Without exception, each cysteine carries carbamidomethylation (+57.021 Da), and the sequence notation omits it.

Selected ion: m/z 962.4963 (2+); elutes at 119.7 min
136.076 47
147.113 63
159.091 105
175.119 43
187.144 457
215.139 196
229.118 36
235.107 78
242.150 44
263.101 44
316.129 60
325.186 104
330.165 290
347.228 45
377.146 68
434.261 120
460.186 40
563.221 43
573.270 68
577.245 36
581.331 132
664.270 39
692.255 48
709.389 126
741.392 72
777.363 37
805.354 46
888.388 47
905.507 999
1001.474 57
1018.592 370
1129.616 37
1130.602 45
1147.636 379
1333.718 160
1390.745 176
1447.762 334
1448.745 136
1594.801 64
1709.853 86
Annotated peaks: y1 +K = 147.113, y3 +SI = 347.228, y4 +S = 434.261, y5 +F = 581.331, y6 +Q = 709.389, y8 +PV = 905.507, y9 +L = 1018.592, y10 +E = 1147.636, y11 +W = 1333.718, y12 +G = 1390.745, y13 +G = 1447.762, y15 +DF = 1709.853, b2 +TI = 215.139, b3 +D = 330.165, b7 = 777.363, y10-H2O = 1129.616, y10-NH3 = 1130.602, b6-H2O = 573.270, b8-H2O = 888.388, b9-H2O = 1001.474, a2 = 187.144, int ID = 229.118, int FS = 235.107, int DF = 263.101, int WE = 316.129, int PVQ = 325.186, int DFGG = 377.146, imm W = 159.091
What it could be:
- TIDFGGWELPVQFSSIK (confidence 99%)
Chemical formula: C91H134N20O26
Calculated monoisotopic mass: 1922.9778 Da
Matched intensity: 88%
Bonds covered: 13 of 16
Protein: Aminomethyltransferase (gcvT, A0ABN3ZFM5)
Residues: 18-34
Taxon: Bacillus atrophaeus
Residues whose order the peaks leave open: T1-I2, P10-V11, S15-I16

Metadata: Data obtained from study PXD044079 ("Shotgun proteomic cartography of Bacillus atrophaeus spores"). The sample material stems from Bacillus atrophaeus ATCC 9372. Sample details: strain: ATCC 9372; material: spores; extract: SDS-PAGE single band, trypsin digest. The peptides come from proteins digested with trypsin. The instrument used was Q Exactive HF.